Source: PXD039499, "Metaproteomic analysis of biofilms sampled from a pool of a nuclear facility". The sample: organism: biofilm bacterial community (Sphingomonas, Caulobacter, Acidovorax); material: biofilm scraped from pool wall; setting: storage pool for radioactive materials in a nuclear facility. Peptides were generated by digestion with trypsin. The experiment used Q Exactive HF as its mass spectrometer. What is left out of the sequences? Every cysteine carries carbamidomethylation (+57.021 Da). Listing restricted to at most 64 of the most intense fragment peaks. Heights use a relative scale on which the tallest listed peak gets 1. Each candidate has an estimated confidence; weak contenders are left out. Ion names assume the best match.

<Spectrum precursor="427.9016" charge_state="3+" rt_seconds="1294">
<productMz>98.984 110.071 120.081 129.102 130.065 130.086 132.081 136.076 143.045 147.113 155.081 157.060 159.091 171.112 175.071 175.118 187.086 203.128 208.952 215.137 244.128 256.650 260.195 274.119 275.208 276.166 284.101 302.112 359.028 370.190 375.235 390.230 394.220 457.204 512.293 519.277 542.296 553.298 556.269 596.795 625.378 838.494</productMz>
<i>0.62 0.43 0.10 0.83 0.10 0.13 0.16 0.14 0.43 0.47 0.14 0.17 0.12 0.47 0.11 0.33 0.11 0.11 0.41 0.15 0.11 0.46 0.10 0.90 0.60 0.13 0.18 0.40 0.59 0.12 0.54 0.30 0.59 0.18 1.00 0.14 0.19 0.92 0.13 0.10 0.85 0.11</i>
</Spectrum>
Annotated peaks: 175.118 y1 +R, 276.166 y2 +T, 375.235 y3 +V, 512.293 y4 +H, 256.650 y4²⁺, 625.378 y5 +L, 838.494 y7 +NV, 542.296 y10²⁺ +GST, 394.220 y11³⁺ +P, 171.112 a2, 457.204 internal PGSTN, 556.269 internal PGSTNV, 110.071 imm(H)
Ranked matches:
  TPGSTNVLHVTR (near certain, 99%)
Calculated monoisotopic mass: 1280.6837 Da; Precursor error: -0.6 ppm; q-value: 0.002; Precursor neutral mass: 1280.683 Da; Order taken from the database: G3-T5, N6-V7